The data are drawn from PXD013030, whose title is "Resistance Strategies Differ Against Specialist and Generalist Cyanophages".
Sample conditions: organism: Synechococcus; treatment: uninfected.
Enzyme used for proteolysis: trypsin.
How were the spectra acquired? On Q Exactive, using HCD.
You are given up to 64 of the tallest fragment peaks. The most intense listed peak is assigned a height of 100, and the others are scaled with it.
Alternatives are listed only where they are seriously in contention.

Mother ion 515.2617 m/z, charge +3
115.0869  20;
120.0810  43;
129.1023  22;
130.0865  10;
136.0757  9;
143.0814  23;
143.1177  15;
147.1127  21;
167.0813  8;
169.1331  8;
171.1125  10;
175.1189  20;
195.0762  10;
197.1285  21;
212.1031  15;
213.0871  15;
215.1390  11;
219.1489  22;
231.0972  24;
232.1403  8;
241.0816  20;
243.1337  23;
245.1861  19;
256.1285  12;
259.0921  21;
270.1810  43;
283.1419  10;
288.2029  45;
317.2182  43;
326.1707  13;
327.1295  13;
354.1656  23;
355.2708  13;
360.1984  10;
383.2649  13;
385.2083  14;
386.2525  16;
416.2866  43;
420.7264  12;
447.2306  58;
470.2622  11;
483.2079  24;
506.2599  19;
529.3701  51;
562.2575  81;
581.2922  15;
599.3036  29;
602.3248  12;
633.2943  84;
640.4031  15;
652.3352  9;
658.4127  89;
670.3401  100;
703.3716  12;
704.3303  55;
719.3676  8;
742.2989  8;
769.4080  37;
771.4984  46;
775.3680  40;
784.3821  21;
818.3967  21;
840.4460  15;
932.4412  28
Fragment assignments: y(1) (175.1189), y(2) (232.1403), b(2) (256.1285), y(3) (360.1984), y(4) (447.2306), b(4) (470.2622), y(5) (562.2575), b(5)-H2O (581.2922), b(5) (599.3036), y(6) (633.2943), b(6)-H2O (652.3352), b(6) (670.3401), y(7) (704.3303), b(7) (769.4080), y(8) (775.3680), b(8) (840.4460)
Match: (+57.02)-TPLTEAVAAADSQGR (prob. 40%); else something unlisted (prob. 60%)
Neutral mass: 1542.763 Da